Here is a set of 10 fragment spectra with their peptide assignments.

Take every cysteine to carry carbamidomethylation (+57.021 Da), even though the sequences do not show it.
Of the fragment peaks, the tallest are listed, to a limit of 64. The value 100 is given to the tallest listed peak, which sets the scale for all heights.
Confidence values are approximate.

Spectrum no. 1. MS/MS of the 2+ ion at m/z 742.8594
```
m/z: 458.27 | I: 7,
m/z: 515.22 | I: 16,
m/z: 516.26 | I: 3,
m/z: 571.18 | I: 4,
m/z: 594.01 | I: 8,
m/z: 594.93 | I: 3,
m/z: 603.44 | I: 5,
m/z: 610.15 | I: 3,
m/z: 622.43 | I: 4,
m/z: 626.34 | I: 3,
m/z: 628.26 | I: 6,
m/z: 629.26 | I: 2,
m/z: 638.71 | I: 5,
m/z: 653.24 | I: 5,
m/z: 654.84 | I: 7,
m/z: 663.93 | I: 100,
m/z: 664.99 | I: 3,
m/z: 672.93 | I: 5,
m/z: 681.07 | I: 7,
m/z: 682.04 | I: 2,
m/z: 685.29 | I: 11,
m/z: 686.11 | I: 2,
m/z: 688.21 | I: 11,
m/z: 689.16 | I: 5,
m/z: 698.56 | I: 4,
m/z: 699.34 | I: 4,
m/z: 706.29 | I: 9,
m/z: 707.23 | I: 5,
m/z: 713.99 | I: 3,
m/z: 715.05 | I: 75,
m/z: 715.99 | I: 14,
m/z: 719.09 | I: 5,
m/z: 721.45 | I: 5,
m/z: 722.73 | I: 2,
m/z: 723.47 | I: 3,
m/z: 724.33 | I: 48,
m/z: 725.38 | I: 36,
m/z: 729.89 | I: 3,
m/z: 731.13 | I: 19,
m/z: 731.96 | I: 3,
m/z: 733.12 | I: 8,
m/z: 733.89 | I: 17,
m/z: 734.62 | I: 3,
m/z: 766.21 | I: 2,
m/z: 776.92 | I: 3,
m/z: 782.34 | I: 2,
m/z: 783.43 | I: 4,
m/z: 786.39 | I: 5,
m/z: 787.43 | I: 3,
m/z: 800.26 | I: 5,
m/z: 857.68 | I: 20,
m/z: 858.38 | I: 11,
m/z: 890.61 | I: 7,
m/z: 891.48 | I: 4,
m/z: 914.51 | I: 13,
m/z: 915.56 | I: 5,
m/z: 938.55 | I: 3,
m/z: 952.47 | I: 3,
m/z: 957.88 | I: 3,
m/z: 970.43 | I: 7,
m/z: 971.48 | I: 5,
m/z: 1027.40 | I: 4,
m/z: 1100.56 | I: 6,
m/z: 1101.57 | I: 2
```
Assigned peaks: 458.27 [y4], 515.22 [y5 +G], 685.29 [y7 +GL], 786.39 [y8 +T], 914.51 [y10 +GA], 1100.56 [y11 +W], 663.93 [y13^2 +PE], 571.18 [b5], 800.26 [b8 +GAT], 970.43 [b10 +GL], 1027.40 [b11 +G], 782.34 [b8-H2O], 952.47 [b10-H2O], 733.89 [parent-H2O^2], 516.26 [y5 13C], 686.11 [y7 13C], 787.43 [y8 13C], 915.56 [y10 13C], 971.48 [b10 13C], 1101.57 [y11 13C]
Rank 1: SAPEWGATGLGPADR, 99%
Monoisotopic mass: 1483.7056 Da
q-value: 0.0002

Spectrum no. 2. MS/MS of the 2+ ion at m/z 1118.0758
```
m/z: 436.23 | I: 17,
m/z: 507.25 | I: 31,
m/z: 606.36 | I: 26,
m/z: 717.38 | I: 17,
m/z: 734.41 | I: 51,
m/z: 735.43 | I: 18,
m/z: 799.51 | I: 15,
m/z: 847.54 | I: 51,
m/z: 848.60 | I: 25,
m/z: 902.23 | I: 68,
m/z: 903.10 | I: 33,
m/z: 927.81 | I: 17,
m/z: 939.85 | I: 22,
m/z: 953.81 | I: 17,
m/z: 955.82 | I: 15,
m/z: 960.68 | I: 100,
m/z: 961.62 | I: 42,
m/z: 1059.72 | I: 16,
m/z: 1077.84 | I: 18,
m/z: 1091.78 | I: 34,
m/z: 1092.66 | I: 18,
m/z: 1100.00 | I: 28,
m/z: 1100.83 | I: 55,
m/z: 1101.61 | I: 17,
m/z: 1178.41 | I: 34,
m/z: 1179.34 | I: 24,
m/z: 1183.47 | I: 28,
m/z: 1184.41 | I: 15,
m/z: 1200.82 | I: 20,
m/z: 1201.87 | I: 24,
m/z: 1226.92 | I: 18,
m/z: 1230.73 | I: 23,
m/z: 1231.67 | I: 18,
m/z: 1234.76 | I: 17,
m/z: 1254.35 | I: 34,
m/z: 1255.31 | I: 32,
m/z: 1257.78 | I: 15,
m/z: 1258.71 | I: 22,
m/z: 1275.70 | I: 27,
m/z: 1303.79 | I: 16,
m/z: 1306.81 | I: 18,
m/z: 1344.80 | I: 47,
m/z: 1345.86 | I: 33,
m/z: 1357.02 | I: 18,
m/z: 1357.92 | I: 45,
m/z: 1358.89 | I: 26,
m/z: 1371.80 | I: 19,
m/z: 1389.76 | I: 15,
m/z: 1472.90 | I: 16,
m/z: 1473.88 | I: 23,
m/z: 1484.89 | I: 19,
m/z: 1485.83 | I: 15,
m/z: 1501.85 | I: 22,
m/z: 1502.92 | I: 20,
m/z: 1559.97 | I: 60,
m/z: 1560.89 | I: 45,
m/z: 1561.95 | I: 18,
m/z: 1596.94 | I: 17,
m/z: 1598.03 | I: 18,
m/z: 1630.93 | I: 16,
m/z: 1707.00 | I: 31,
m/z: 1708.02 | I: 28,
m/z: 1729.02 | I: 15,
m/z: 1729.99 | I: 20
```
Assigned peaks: 436.23 [y4], 507.25 [y5 +A], 606.36 [y6 +V], 734.41 [y7 +Q], 847.54 [y8 +L], 960.68 [y9 +L], 1059.72 [y10 +V], 1230.73 [y12 +NG], 1344.80 [y13 +N], 1472.90 [y14 +Q], 1559.97 [y15 +S], 1707.00 [y16 +F], 953.81 [y18^2 +AQ], 1275.70 [b12], 1501.85 [b14 +LL], 1729.02 [b16 +QV], 717.38 [y7-NH3], 1258.71 [b12-NH3], 1371.80 [b13-NH3], 1484.89 [b14-NH3], 1473.88 [a14], 848.60 [y8 13C], 961.62 [y9 13C], 1231.67 [y12 13C], 1345.86 [y13 13C], 1485.83 [b14-NH3 13C], 1502.92 [b14 13C], 1560.89 [y15 13C], 1708.02 [y16 13C]
Rank 1: TLDAQFSQNNGVLLQVAGTMK, 99%
Monoisotopic mass: 2234.1365 Da
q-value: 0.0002

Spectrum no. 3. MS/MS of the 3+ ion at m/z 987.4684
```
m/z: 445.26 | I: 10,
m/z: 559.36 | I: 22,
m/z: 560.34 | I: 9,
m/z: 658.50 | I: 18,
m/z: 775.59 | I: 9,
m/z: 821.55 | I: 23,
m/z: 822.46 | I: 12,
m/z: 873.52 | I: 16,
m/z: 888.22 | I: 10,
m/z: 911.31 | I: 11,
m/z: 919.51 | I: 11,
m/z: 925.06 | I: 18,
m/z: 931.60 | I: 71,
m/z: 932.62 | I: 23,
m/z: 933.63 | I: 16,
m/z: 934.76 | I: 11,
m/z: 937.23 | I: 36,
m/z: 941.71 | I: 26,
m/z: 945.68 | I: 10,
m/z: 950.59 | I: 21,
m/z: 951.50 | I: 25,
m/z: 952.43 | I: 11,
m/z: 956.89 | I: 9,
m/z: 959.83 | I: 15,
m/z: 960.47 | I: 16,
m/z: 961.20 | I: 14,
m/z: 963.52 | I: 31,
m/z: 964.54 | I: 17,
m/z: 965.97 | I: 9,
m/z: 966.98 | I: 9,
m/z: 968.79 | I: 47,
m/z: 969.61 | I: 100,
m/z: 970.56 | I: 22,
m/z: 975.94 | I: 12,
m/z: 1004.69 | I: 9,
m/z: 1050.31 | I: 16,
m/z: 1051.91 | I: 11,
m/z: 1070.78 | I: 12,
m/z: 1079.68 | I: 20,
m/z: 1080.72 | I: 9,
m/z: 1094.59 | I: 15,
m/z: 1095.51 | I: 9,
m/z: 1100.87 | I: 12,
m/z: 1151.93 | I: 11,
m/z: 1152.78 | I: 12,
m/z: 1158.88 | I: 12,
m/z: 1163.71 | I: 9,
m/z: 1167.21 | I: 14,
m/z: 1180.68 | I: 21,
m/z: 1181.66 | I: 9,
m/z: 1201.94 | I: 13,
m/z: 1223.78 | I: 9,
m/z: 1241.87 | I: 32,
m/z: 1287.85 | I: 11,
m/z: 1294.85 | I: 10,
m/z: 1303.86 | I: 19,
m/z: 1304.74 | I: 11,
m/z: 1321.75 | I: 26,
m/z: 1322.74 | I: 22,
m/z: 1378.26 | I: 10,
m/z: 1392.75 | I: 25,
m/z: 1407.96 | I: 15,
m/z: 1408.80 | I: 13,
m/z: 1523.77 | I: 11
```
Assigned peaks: 445.26 [y4], 559.36 [y5 +N], 658.50 [y6 +V], 821.55 [y7 +Y], 950.59 [y8 +E], 1079.68 [y9 +E], 1180.68 [y10 +T], 1167.21 [y20^2], 1223.78 [y21^2 +L], 1303.86 [y22^2 +C], 963.52 [b9], 1094.59 [b10 +M], 1321.75 [b12 +NI], 1392.75 [b13 +A], 1523.77 [b14 +M], 941.71 [b17^2 +EQT], 1070.78 [b19^2 +EE], 1201.94 [b21^2 +YV], 1407.96 [b25^2], 560.34 [y5 13C], 822.46 [y7 13C], 964.54 [b9 13C], 1080.72 [y9 13C], 1095.51 [b10 13C], 1181.66 [y10 13C], 1322.74 [b12 13C]
Rank 1: GILACLDGYMNIAMEQTEEYVNGQLK, 99%
Monoisotopic mass: 2959.3766 Da
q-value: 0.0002

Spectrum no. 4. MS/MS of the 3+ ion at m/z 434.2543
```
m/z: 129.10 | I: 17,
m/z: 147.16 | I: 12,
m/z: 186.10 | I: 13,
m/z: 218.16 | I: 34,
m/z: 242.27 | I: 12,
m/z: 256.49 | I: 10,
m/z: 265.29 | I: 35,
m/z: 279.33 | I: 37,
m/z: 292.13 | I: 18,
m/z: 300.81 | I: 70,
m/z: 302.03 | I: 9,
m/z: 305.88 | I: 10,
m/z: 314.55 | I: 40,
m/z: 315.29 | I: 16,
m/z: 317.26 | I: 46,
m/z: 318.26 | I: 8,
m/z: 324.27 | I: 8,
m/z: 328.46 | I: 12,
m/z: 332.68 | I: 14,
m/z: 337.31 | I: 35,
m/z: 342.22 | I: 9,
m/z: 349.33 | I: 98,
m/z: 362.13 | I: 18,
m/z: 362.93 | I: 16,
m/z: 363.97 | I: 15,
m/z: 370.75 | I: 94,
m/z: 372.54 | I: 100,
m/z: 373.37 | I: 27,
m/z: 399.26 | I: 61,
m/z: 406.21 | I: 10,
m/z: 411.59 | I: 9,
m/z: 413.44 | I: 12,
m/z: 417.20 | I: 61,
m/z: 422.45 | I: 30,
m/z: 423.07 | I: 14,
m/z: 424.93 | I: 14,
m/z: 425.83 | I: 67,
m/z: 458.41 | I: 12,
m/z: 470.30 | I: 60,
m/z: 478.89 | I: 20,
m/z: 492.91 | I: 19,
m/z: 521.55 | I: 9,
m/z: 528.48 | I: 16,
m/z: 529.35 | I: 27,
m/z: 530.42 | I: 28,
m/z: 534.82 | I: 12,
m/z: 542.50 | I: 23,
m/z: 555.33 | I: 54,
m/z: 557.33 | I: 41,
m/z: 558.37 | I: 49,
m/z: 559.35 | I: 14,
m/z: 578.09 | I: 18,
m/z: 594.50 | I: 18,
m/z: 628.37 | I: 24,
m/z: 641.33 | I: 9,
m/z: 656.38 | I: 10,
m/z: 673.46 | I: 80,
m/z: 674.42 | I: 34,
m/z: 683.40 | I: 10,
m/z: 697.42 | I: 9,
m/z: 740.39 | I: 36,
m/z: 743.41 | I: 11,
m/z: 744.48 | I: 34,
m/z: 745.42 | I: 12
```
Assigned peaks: 147.16 [y1 +K], 218.16 [y2 +A], 317.26 [y3 +V], 558.37 [y5 +QL], 673.46 [y6 +D], 337.31 [y6^2], 744.48 [y7 +A], 422.45 [y8^2 +V], 530.42 [y10^2 +SE], 594.50 [y11^2 +K], 242.27 [b2 +LK], 557.33 [b5 +SEV], 279.33 [b5^2], 628.37 [b6 +A], 314.55 [b6^2], 743.41 [b7 +D], 492.91 [b9^2 +QL], 542.50 [b10^2 +V], 578.09 [b11^2 +A], 129.10 [y1-H2O], 305.88 [b6-H2O^2], 529.35 [a5], 372.54 [b7^2 or y7^2], 559.35 [y5 13C], 674.42 [y6 13C], 745.42 [y7 13C]
Rank 1: LKSEVADQLVAK, 99%
Monoisotopic mass: 1299.7398 Da
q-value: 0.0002

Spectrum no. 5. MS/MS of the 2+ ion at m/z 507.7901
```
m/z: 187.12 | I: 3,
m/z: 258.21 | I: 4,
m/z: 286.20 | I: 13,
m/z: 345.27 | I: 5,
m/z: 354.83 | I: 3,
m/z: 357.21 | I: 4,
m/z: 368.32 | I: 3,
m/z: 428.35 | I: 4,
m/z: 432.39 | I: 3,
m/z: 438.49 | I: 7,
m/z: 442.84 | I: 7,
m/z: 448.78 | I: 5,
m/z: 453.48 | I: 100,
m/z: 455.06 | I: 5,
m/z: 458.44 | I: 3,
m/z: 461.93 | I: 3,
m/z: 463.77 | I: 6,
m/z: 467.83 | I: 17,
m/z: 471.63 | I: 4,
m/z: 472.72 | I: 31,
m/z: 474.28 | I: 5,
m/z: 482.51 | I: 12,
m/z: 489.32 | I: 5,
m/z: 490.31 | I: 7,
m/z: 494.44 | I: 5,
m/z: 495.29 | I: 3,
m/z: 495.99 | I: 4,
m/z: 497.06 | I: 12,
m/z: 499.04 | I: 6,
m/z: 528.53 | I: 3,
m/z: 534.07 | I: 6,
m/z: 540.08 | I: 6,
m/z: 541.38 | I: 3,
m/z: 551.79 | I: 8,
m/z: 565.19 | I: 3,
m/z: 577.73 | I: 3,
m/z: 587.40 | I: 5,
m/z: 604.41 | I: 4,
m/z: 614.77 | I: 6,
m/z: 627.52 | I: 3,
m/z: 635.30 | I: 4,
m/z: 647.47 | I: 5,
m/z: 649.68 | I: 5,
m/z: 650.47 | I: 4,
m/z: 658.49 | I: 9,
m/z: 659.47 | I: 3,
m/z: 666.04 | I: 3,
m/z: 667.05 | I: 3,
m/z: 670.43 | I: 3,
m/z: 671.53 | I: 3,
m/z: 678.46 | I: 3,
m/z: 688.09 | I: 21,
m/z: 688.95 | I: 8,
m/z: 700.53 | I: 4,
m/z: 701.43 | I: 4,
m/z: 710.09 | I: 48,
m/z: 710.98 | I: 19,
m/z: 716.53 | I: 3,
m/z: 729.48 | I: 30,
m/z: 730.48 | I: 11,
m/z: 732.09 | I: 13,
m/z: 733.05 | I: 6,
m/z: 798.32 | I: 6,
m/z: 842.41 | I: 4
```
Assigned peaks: 345.27 [y3 +GLR], 474.28 [y4 +E], 587.40 [y5 +L], 658.49 [y6 +A], 729.48 [y7 +A], 286.20 [b2 +VW], 357.21 [b3 +A], 428.35 [b4 +A], 541.38 [b5 +L], 670.43 [b6 +E], 258.21 [a2], 659.47 [y6 13C], 730.48 [y7 13C]
Rank 1: VWAALEGLR, 99%
Monoisotopic mass: 1013.5658 Da
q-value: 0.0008

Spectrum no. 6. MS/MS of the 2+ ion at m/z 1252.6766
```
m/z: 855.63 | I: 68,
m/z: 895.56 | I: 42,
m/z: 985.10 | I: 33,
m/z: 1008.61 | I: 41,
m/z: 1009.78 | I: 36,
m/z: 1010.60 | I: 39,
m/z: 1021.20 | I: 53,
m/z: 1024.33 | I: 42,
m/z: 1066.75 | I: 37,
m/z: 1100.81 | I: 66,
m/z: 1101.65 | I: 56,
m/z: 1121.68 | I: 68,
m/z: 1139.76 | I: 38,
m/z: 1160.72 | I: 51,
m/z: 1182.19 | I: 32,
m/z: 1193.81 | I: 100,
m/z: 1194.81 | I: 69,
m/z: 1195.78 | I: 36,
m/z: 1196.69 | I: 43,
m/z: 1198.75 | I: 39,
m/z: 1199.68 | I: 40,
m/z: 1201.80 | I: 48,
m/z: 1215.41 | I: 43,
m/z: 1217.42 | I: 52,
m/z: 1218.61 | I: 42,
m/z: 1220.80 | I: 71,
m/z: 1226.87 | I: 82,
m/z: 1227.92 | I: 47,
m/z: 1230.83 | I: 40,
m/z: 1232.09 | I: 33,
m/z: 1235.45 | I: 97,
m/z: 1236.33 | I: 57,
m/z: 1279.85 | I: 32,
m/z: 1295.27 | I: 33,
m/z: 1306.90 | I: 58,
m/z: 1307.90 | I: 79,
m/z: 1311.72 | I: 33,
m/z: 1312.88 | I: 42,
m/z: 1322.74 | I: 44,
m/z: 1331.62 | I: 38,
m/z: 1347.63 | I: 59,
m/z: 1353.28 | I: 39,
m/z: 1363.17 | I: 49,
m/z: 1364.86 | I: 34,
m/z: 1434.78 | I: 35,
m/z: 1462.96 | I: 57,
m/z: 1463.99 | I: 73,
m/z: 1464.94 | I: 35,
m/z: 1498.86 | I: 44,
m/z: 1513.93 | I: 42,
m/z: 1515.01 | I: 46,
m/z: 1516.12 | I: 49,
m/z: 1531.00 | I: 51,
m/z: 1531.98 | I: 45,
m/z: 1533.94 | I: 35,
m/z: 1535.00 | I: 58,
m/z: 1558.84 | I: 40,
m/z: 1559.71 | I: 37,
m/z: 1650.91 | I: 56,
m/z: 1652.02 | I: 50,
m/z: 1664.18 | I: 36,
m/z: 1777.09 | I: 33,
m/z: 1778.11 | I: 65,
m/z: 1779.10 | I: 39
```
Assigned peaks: 895.56 [y8], 1008.61 [y9 +I], 1193.81 [y11 +GQ], 1306.90 [y12 +L], 1462.96 [y14 +GV], 1533.94 [y15 +A], 1777.09 [y17 +NE], 1198.75 [b11], 1311.72 [b12 +L], 1194.81 [y11 13C]
Rank 1: LCIVNKNEAGVLGQITTFLGTQK, 90%
Monoisotopic mass: 2503.3468 Da
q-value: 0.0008

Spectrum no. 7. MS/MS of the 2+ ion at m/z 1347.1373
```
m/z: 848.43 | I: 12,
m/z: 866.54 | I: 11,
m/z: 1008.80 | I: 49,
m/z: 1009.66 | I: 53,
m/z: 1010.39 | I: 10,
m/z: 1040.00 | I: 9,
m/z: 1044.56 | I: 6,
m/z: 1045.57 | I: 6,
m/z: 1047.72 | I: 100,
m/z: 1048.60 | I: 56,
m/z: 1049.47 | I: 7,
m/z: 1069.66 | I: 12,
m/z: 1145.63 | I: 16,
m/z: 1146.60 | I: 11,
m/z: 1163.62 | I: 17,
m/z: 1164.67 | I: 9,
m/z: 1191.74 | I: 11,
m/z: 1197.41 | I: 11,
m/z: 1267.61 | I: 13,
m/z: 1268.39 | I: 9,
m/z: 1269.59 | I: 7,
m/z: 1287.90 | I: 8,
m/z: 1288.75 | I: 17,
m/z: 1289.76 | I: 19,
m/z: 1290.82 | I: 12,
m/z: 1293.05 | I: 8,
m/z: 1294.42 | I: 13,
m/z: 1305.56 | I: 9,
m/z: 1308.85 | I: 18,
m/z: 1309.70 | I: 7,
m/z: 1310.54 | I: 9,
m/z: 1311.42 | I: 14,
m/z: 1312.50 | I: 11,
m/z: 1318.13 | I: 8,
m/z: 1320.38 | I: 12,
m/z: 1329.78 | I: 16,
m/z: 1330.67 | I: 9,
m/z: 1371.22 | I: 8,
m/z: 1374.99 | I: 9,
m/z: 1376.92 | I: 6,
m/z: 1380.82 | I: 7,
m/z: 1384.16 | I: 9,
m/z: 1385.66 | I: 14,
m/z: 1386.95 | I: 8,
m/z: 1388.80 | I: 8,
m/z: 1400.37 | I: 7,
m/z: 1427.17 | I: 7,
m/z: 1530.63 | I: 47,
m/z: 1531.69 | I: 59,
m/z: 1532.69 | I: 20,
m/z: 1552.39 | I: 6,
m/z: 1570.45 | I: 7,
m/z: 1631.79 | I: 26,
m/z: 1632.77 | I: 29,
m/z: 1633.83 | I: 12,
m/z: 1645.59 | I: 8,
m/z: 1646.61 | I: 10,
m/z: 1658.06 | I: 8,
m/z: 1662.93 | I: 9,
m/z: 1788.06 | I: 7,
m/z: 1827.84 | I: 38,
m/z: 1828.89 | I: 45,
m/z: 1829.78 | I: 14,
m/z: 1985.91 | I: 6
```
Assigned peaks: 1305.56 [y11], 1530.63 [y14 +PGA], 1631.79 [y15 +T], 1827.84 [y17 +PV], 1985.91 [y19 +GT], 866.54 [b8], 1163.62 [b11 +PVT], 1388.80 [b14 +PGA], 848.43 [b8-H2O], 1531.69 [b15-NH3], 1632.77 [b16-NH3], 1145.63 [y10 or b11-H2O], 1164.67 [b11 13C], 1532.69 [b15-NH3 13C], 1633.83 [b16-NH3 13C], 1828.89 [y17 13C]
Rank 1: VFAFDQGTPVTPGACTFSSAINSYR, 90%
Monoisotopic mass: 2692.2592 Da
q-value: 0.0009

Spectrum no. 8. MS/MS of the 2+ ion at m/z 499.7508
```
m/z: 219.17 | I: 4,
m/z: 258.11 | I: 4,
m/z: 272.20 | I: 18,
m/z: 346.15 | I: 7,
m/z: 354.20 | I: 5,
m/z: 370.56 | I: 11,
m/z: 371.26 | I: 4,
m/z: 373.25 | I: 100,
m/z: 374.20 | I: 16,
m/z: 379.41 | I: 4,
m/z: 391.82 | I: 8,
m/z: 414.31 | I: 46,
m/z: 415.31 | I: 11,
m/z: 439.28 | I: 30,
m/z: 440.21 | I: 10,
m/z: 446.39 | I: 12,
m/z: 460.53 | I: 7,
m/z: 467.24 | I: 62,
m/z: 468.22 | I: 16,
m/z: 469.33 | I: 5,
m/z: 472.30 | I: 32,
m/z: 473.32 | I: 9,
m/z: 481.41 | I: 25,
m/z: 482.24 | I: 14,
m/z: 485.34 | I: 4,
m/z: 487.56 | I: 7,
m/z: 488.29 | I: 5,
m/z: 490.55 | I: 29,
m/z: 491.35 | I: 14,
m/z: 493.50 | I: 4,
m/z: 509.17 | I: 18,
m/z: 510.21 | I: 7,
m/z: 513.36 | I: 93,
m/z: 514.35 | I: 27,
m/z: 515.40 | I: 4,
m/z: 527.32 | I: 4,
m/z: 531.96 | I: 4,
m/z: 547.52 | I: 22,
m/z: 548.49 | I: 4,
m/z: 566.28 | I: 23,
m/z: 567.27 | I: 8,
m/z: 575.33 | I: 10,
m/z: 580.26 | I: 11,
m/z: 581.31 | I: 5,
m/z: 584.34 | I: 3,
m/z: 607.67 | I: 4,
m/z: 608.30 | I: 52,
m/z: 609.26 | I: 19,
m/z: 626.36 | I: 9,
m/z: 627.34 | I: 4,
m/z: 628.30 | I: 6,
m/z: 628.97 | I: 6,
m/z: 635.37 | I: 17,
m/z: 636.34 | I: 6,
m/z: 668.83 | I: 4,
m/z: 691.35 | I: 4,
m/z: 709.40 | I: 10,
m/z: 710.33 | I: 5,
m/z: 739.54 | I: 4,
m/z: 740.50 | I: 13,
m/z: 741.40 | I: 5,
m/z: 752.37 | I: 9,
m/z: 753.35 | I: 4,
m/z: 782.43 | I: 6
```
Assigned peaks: 272.20 [y2 +PR], 373.25 [y3 +T], 472.30 [y4 +V], 635.37 [y5 +Y], 782.43 [y6 +F], 527.32 [b4], 626.36 [b5 +V], 346.15 [b3-H2O], 509.17 [b4-H2O], 608.30 [b5-H2O], 709.40 [b6-H2O], 374.20 [y3 13C], 473.32 [y4 13C], 510.21 [b4-H2O 13C], 609.26 [b5-H2O 13C], 627.34 [b5 13C], 636.34 [y5 13C], 710.33 [b6-H2O 13C]
Rank 1: ESFYVTPR, 99%
Monoisotopic mass: 997.4869 Da
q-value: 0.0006

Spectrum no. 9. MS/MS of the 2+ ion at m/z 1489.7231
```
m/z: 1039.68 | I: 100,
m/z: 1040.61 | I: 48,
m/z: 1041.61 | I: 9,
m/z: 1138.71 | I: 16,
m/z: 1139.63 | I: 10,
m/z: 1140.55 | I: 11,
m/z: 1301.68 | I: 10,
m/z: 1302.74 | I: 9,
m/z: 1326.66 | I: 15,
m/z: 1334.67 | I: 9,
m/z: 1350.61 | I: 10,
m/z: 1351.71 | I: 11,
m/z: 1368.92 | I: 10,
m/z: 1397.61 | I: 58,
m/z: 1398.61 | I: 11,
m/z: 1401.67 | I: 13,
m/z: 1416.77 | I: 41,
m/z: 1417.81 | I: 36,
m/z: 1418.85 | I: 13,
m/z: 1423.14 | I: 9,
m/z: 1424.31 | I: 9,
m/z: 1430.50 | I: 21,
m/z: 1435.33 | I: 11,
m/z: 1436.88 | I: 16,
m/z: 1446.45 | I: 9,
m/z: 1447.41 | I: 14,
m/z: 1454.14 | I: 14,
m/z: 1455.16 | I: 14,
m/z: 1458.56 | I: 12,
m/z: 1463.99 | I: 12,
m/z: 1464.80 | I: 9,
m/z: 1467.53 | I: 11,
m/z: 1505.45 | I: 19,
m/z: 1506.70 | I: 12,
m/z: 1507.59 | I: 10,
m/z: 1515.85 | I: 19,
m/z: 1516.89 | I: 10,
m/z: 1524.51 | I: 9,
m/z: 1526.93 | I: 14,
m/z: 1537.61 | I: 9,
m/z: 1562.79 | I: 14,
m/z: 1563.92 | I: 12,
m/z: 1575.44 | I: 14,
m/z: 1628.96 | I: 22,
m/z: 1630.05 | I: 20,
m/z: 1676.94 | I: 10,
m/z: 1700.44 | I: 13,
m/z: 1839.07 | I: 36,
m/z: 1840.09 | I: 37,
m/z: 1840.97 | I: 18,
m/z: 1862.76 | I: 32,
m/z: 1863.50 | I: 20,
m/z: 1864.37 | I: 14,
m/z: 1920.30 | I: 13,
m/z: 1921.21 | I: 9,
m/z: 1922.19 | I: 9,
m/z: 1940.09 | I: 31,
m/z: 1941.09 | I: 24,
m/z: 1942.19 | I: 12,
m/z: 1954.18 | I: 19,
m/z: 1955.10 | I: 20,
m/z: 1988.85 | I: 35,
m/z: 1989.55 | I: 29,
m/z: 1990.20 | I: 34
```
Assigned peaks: 1039.68 [y9], 1138.71 [y10 +V], 1301.68 [y11 +Y], 1416.77 [y12 +D], 1515.85 [y13 +V], 1628.96 [y14 +L], 1839.07 [y16 +PI], 1954.18 [y17 +D], 1368.92 [y23^2], 1140.55 [b9], 1350.61 [b11 +PI], 1562.79 [b13 +LV], 1940.09 [b16 +DYV], 1040.61 [y9 13C], 1139.63 [y10 13C], 1302.74 [y11 13C], 1351.71 [b11 13C], 1417.81 [y12 13C], 1516.89 [y13 13C], 1563.92 [b13 13C], 1630.05 [y14 13C], 1840.09 [y16 13C], 1941.09 [b16 13C], 1955.10 [y17 13C]
Rank 1: ELQCAFEFDPILVDYVPFITSMTSR, 90%
Monoisotopic mass: 2977.4242 Da
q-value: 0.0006

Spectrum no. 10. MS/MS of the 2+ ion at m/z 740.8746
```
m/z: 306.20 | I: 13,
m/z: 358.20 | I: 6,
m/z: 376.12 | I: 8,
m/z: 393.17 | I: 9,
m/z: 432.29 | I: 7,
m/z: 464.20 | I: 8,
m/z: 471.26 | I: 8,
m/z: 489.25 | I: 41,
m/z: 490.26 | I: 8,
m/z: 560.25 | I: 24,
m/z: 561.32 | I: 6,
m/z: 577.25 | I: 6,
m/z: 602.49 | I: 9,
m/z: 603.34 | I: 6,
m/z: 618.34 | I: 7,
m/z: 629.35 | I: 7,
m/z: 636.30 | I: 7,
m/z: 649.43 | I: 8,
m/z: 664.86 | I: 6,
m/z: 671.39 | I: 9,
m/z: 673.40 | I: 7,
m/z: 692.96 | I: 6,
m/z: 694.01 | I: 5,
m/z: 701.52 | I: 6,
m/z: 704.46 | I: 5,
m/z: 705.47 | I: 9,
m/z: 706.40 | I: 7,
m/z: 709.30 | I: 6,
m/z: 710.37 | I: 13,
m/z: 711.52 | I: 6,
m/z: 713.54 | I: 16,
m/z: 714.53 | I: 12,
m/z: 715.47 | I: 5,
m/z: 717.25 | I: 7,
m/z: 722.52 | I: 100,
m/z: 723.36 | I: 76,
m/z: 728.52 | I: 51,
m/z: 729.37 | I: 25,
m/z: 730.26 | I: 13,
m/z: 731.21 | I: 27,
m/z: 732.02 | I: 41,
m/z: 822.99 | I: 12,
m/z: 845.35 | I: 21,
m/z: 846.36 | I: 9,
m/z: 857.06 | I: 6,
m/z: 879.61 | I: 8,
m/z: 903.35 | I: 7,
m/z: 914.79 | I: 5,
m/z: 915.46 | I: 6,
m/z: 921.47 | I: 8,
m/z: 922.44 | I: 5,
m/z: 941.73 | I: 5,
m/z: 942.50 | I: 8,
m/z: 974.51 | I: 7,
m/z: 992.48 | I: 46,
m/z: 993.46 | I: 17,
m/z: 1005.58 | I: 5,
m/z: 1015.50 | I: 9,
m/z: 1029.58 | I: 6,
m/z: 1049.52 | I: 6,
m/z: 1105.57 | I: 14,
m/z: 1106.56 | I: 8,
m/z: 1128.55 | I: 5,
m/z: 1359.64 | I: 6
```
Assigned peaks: 432.29 [y4], 560.25 [y6 +AG], 673.40 [y7 +L], 845.35 [y9 +DG], 992.48 [y10 +F], 1105.57 [y11 +L], 376.12 [b3 +EFV], 636.30 [b5 +LF], 921.47 [b8 +DGL], 1049.52 [b10 +AG], 358.20 [b3-H2O], 618.34 [b5-H2O], 903.35 [b8-H2O], 489.25 [y5 or b4], 732.02 [parent-H2O^2], 561.32 [y6 13C], 846.36 [y9 13C], 922.44 [b8 13C], 993.46 [y10 13C], 1106.56 [y11 13C]
Rank 1: EFVLFDGLAGEAGR, 99%
Monoisotopic mass: 1479.7358 Da
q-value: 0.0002

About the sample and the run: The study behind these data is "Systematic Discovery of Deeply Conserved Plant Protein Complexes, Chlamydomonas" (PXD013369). The sample material stems from Chlamydomonas reinhardtii. Cleavage enzyme: trypsin. Expect fragment mass errors of up to 0.5 m/z.